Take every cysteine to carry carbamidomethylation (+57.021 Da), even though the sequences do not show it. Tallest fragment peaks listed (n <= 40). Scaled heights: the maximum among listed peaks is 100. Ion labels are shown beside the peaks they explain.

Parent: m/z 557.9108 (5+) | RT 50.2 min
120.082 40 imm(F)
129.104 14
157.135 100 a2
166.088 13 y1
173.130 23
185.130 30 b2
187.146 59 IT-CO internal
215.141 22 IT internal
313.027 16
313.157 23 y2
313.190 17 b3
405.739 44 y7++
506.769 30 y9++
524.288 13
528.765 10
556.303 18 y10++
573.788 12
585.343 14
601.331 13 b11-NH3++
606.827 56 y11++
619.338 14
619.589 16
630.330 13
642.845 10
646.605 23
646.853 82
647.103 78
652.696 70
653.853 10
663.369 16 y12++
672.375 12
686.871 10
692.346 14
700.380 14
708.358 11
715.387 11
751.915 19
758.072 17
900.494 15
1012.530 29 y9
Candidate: ALQALQQEHKAEIITVSDGRGVKFF 90%
Modified residues: none
Formula: C125H201N35O37
Error: +9.1 ppm
Source protein: Vacuolar protein-sorting-associated protein 25 (VPS25, Q9BRG1)
Taxon: Homo sapiens
Observed mass: 2784.518 Da
Residues the ladder does not order: A1-L2, A4-I13, S17-D18, G19-K23

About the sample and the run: The sample is from Homo sapiens. Ions fragmented via HCD.